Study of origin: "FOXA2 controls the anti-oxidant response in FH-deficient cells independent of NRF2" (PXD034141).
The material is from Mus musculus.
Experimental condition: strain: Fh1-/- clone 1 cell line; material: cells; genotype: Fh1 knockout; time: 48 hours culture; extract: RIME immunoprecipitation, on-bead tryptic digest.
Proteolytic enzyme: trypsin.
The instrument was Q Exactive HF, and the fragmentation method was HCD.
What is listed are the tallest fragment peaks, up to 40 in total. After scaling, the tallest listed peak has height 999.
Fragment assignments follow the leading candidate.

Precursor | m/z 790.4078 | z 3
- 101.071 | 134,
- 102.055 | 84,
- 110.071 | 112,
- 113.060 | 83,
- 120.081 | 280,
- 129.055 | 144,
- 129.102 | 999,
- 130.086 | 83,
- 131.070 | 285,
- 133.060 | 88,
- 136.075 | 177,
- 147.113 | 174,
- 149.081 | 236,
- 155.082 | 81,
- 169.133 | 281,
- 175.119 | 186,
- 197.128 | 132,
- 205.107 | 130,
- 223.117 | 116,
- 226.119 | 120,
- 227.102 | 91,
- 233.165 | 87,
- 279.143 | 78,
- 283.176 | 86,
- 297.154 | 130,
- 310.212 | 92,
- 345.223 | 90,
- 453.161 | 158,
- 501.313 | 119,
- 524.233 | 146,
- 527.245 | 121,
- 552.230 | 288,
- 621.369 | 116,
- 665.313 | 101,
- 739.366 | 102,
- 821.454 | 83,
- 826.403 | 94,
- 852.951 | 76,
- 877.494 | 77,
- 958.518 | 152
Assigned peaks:
m/z 552.230: b5
m/z 175.119: y1
m/z 453.161: b4
m/z 524.233: a5
m/z 101.071: immonium Q
m/z 739.366: y13²⁺
m/z 665.313: b6
m/z 102.055: immonium E
m/z 852.951: y15²⁺
Top hit: [-17.0265]-QDEPVIVKPM[+15.9949]PGRPNTQNPPR, probability 90%
Mods: cyclisation to pyroglutamate on the N-terminus and oxidation on M10
Chemical formula: C102H165N31O32S
Monoisotopic mass: 2368.1958 Da
Explained intensity: 21%
Cleavages seen: 5 of 20
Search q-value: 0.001
Protein match: Transport and Golgi organization protein 1 homolog (Mia3, Q8BI84)
Protein positions: 1664-1684
Protein's organism: Mus musculus
Measured neutral mass: 2368.202 Da
Stretches of unproven order: Q1-P4, V7-K8, P9-P20